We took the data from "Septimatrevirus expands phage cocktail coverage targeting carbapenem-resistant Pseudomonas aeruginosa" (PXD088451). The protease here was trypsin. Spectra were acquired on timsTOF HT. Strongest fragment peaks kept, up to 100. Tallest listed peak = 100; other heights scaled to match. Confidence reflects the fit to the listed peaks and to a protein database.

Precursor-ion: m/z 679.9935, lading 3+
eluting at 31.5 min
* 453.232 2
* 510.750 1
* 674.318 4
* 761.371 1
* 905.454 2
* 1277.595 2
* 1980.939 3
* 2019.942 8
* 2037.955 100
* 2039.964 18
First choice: ERPVATGH(+57.02)DEQSWAQNR [very weak, 25%] or (+57.02)-ERPVATGHDEQSWAQNR [very weak, 10%]
The fragments leave the site open.
Neutral mass: 2036.959 Da
Matched peaks (best match):
| m/z | ion |
|---|---|
| 453.232 | b8++ |
| 510.750 | b9++ |
| 674.318 | parent-NH3+++ |
| 761.371 | y6 |
| 905.454 | b8 |
| 1277.595 | b11 |
| 2037.955 | parent |